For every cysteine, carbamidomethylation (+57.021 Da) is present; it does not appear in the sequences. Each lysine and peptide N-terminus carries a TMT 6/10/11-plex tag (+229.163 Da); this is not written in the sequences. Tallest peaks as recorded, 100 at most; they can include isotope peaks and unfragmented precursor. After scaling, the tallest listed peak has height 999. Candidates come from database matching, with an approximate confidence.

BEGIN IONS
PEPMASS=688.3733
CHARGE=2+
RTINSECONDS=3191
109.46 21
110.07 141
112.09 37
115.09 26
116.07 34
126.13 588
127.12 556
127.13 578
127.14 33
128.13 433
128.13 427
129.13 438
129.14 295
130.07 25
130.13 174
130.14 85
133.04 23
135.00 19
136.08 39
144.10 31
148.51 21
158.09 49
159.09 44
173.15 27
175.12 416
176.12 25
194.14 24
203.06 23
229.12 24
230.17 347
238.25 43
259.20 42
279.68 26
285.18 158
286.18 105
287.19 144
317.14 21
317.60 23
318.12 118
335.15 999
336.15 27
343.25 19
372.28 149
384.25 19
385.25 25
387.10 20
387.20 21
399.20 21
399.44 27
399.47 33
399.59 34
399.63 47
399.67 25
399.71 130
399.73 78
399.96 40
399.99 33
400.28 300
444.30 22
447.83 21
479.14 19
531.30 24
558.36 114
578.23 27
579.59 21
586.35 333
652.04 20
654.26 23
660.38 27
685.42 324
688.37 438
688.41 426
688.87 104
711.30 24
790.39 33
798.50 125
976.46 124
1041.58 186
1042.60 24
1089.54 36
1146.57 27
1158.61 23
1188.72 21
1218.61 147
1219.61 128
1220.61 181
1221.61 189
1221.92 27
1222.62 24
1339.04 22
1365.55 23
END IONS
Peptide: GLWVLQDCR - 0.99
Mass error: +2.9 ppm; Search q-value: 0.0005; Observed mass: 1374.732 Da; Residues the ladder does not order: Q6-D7
Marked peaks:
  112.09 imm R-NH3
  126.13 tag reporter
  127.12 tag reporter
  127.13 tag reporter
  127.14 tag reporter
  128.13 tag reporter
  128.13 tag reporter
  129.13 tag reporter
  129.14 tag reporter
  130.13 tag reporter
  130.14 tag reporter
  133.04 imm C(cam)
  158.09 y1-NH3
  159.09 imm W
  175.12 y1
  176.12 y1 iso1
  230.17 tag ion
  259.20 a1
  287.19 b1
  317.14 y2-H2O
  318.12 y2-NH3
  335.15 y2
  336.15 y2 iso1
  372.28 a2
  400.28 b2
  558.36 a3
  578.23 y4
  586.35 b3
  685.42 b4
  688.37 prec++
  688.87 prec++ iso1
  790.39 y6
  798.50 b5
  976.46 y7
  1041.58 b7
  1089.54 y8

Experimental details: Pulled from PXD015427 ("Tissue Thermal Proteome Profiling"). Species of origin: Rattus norvegicus. Digestion: trypsin. The instrument in this experiment was Q Exactive; ions were fragmented by HCD.